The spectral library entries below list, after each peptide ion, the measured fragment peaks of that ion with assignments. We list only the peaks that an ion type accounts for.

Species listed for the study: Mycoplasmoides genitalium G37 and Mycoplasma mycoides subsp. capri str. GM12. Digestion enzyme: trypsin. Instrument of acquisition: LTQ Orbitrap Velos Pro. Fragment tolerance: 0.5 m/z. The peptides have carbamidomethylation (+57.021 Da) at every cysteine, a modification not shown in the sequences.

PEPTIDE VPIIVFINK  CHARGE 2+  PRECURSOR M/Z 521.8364
374.3 3 y(3)
395.4 4 a(4)
423.5 16 b(4)
424.4 4 b(4) iso1
472.5 100 y(8)^2
504.4 8 y(4)-NH3 or b(5)-H2O
620.5 29 y(5)
621.6 8 y(5) iso1
669.6 3 b(6)
733.6 32 y(6)
734.6 12 y(6) iso1
846.7 37 y(7)
847.7 12 y(7) iso1
896.8 3 b(8)
Probability: 99%

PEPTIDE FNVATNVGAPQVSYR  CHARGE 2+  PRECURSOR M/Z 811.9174
425.3 10 y(3)
729.3 20 b(7)-NH3 or y(14)-H2O^2
746.4 26 b(7)
749.4 68 y(6)
820.4 11 y(7)
856.5 7 b(9)-H2O
857.4 26 b(9)-NH3
874.5 21 b(9)
877.5 100 y(8)
976.6 17 y(9)
1090.6 17 y(10)
1180.7 7 b(12)-H2O
1191.7 20 y(11)
1262.7 11 y(12)
1361.8 7 y(13)
Probability: 99%

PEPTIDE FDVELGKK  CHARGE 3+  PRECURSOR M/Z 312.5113
120.1 17 imm F
223.3 14 y(4)^2
235.1 6 a(2)
263.2 14 b(2)
332.3 6 y(3)
337.4 62 y(6)^2
362.3 4 b(3)
395.0 100 y(7)^2
445.4 6 y(4)
446.5 2 y(4) iso1
491.4 9 b(4)
492.4 2 b(4) iso1
574.6 3 y(5)
Probability: 99%

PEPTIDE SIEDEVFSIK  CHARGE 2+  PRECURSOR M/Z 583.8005
173.1 4 a(2)
201.0 4 b(2)
347.2 6 y(3)
483.8 5 y(8)^2
494.4 9 y(4)
556.2 3 b(5)-H2O
557.4 1 b(5)-H2O iso1
574.5 4 b(5)
593.4 4 y(5)
594.5 2 y(5) iso1
655.3 5 b(6)-H2O
673.4 5 b(6)
722.6 3 y(6)
723.5 1 y(6) iso1
802.6 4 b(7)-H2O
803.6 1 b(7)-H2O iso1
837.5 17 y(7)
838.6 4 y(7) iso1
948.6 3 y(8)-H2O
966.6 100 y(8)
1002.6 3 b(9)-H2O
Probability: 99%